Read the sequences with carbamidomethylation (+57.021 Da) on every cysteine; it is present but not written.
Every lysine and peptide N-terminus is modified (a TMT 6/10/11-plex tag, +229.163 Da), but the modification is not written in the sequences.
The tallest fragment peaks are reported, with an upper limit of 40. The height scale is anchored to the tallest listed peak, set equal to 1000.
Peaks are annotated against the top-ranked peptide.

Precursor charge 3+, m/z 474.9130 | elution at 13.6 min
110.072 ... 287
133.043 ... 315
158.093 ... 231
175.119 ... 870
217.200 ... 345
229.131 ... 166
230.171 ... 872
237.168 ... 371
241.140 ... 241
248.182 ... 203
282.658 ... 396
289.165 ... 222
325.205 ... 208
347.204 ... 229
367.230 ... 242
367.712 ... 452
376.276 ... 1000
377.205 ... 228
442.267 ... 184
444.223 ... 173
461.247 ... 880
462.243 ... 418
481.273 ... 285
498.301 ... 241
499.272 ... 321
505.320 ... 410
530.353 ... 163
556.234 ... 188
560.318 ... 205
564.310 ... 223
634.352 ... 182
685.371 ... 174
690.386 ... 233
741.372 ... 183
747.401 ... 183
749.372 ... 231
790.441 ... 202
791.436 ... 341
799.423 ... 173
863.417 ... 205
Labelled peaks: 461.25: y4; 230.17: cleaved tag; 175.12: y1; 749.37: b5; 158.09: y1-NH3; 347.20: y3; 377.21: b1; 560.32: y5; 863.42: b6; 634.35: b4; 685.37: b5-CH4SO; 444.22: y4-NH3; 229.13: y2-NH3
Plausible peptides:
1. M(+15.99)VTGDNVNTAR - very strong
Modified residues: oxidation on M1
Chemical formula: C54[13C]4H100N17[15N]O21S
Bonds covered: 7 of 10
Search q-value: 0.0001
Precursor neutral mass: 1421.717 Da

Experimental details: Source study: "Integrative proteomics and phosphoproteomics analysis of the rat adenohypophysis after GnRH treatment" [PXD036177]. In terms of species, the sample is from Rattus norvegicus. The sample: material: adenohypophysis; multiplexed conditions: negative control and GnRH (gonadorelin) treated. The protease used was trypsin. Instrument: Q Exactive HF; fragmentation: HCD.